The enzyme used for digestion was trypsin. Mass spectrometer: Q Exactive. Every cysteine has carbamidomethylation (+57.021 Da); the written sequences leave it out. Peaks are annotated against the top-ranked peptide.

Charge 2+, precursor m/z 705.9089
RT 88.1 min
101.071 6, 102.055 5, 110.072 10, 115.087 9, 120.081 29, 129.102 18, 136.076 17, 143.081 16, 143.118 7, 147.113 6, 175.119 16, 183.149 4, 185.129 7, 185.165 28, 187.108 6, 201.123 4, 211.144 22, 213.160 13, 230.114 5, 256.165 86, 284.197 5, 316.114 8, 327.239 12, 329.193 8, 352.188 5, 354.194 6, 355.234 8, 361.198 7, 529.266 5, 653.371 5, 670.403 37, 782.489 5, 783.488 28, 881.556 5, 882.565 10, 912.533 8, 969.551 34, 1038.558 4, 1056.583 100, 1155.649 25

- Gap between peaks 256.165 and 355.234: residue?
  Spacing 99.069 -> valine (V), residue mass 99.068.

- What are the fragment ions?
  y1 +R 175.119; y2 +W 361.198; y5 +PIV 670.403; y6 +L 783.488; y7 +E 912.533; y8 +G 969.551; y9 +S 1056.583; y10 +V 1155.649; b2 +AA 143.081; b3 +L 256.165; b4 +V 355.234; y5-NH3 653.371; a2 115.087; a4 327.239; internal LP-CO 183.149; internal AL 185.129; internal LV-CO 185.165; internal VS 187.108; internal LP 211.144; internal LV 213.160; internal ALV 284.197; immonium E 102.055

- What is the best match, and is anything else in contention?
  1. AALVSGELPIVWR [99%]